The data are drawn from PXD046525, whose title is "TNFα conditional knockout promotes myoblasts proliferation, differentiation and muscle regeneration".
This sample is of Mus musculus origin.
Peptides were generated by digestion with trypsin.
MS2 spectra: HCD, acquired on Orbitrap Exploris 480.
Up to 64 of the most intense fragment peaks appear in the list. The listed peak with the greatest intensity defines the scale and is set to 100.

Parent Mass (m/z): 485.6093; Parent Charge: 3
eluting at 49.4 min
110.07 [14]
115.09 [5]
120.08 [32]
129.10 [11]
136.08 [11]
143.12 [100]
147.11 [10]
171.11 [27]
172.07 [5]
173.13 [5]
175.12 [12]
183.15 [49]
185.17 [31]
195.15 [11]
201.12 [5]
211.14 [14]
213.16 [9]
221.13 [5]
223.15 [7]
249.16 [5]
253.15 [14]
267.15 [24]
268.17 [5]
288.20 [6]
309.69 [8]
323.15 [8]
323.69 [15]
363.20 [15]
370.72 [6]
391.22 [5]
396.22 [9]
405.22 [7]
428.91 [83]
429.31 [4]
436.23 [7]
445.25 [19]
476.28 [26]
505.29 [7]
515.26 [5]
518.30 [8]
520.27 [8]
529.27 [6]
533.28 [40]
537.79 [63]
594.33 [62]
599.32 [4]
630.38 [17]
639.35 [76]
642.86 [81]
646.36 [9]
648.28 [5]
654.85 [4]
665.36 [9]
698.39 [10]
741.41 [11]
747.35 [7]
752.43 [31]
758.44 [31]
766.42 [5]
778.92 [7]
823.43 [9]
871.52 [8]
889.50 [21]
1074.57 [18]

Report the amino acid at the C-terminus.
Arginine [R].

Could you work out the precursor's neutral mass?
That works out to 1453.806 Da: (m/z − 1.00728) × 3.

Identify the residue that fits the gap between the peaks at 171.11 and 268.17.
That is a gap of 97.06, so it matches proline (P) (residue mass 97.05).

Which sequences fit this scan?
GLPIGQHIYLSTR (99%)

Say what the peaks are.
110.07 is imm H | 136.08 is imm Y | 143.12 is a2 | 171.11 is b2 | 173.13 is internal LS-CO | 175.12 is y1 | 183.15 is internal LP-CO | 201.12 is internal LS | 211.14 is internal LP | 268.17 is b3 | 323.15 is internal GQH | 363.20 is y3 | 396.22 is internal PIGQ | 428.91 is y11+++ | 436.23 is internal IGQH | 445.25 is y7++ | 476.28 is y4 | 529.27 is y9-NH3++ | 533.28 is internal PIGQH | 537.79 is y9++ | 594.33 is y10++ | 639.35 is y5 | 642.86 is y11++ | 646.36 is internal PIGQHI | 752.43 is y6 | 889.50 is y7 | 1074.57 is y9